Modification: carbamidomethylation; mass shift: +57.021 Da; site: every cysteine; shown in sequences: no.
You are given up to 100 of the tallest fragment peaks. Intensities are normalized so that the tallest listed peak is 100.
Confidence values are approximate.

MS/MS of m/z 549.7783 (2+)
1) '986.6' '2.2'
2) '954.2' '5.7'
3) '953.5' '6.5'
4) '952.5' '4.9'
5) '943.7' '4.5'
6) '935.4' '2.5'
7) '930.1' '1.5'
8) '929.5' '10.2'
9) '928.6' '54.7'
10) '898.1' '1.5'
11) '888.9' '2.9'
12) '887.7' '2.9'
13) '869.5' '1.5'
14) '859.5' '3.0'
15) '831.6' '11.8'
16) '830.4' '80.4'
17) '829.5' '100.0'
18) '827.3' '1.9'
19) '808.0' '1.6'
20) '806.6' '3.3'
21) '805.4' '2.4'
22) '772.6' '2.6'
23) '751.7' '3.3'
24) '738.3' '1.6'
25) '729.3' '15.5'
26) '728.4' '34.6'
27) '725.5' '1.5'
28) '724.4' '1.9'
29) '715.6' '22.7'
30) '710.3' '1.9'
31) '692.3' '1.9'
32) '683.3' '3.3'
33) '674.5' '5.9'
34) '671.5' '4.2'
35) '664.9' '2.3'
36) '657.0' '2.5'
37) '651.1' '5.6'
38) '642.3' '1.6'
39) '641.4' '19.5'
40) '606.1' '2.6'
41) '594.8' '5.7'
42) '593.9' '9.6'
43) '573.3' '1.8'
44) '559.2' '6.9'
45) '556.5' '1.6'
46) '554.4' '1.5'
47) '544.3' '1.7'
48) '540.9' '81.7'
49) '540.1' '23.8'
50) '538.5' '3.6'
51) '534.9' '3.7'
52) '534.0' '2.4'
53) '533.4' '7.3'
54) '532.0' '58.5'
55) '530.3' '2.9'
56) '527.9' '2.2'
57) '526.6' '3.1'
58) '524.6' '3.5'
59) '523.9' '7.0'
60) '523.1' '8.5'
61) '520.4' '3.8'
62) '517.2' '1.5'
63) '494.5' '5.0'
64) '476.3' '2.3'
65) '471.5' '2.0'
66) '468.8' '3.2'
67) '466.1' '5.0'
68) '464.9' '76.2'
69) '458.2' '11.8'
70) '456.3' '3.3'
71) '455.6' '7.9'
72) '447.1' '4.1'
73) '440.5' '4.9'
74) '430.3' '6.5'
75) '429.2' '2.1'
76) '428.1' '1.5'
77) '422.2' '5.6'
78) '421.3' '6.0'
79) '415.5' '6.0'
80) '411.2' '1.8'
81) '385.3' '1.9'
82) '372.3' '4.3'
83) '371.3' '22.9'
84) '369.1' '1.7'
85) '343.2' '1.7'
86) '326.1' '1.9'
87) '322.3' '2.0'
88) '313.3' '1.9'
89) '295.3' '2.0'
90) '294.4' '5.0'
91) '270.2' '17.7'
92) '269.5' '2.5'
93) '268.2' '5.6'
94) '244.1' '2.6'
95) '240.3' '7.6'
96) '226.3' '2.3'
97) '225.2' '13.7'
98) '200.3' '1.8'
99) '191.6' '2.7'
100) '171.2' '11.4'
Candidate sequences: {"GLVTSTDMFK": 0.99}
Modified residues: none | Molecular formula: C48H79N11O16S | Calculated mass: 1097.5427 Da | Explained intensity: 52% | Stretches of unproven order: G1-L2
Fragment annotation: y7 = 829.5 | parent-H2O 2+ = 540.9 | y8 2+ = 464.9 | y8 = 928.6 | y6 = 728.4 | y4 = 540.1 | b4 = 371.3 | y5 = 641.4 | b3 = 270.2 | y6 M+1 = 729.3 | b5 = 458.2 | b2 = 171.2 | y8 M+1 = 929.5 | b7 = 674.5 | b9 = 952.5 | b4 M+1 = 372.3 | b8 = 805.4 | y5 M+1 = 642.3

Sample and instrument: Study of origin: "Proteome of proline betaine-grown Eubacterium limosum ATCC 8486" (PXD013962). The sample material stems from Eubacterium limosum. Sample details: strain: ATCC 8486; material: cells; medium: defined medium with 50 mM proline betaine; treatment: growth substrate proline betaine. The enzyme used for digestion was trypsin. The experiment used Orbitrap Fusion as its mass spectrometer. Fragments were measured at unit resolution, so match them within 0.5 m/z.